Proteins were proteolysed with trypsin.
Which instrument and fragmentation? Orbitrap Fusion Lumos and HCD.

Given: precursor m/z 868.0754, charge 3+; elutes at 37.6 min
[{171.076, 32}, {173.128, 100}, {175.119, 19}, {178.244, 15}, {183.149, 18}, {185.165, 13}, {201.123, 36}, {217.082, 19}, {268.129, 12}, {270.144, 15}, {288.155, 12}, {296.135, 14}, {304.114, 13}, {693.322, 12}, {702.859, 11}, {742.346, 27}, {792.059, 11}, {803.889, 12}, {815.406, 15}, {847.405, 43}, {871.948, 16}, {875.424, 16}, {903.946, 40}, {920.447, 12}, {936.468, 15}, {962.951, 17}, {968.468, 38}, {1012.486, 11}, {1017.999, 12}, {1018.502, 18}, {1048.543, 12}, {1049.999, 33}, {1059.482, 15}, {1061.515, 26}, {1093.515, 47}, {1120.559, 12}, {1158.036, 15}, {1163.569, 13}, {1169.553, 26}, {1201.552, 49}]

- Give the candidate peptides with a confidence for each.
  SLSESYELSSDLQDKQVEM[Oxidation]LER
Certainty: confident
Also possible: -

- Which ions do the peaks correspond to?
  175.119 y(1) | 693.322 y(5) | 920.447 y(7) | 1048.543 y(8) | 1163.569 y(9) | 702.859 y(11)²⁺ | 803.889 y(13)²⁺ | 847.405 y(14)²⁺ | 903.946 y(15)²⁺ | 968.468 y(16)²⁺ | 1049.999 y(17)²⁺ | 1158.036 y(19)²⁺ | 1201.552 y(20)²⁺ | 201.123 b(2) | 288.155 b(3) | 815.406 y(14)-CH4SO²⁺ | 871.948 y(15)-CH4SO²⁺ | 936.468 y(16)-CH4SO²⁺ | 1017.999 y(17)-CH4SO²⁺ | 1169.553 y(20)-CH4SO²⁺ | 270.144 b(3)-H2O | 173.128 a(2) | 217.082 internal-SE | 304.114 internal-SES | 1018.502 y(17)-CH4SO²⁺+i

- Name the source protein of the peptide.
  IQ motif and SEC7 domain-containing protein 1 (IQSEC1, Q6DN90), residues 105 to 126.

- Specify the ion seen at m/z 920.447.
  The annotation at m/z 920.447 is y(7), which stands for the last 7 residues (QVEMLER), charge 1+.

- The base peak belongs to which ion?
  m/z 173.128 corresponds to a(2), i.e. the first 2 residues (SL), charge 1+, minus CO.

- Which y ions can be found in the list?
  y1, y5, y7, y8, y9, y11, y13, y14, y15, y16, y17, y19 and y20.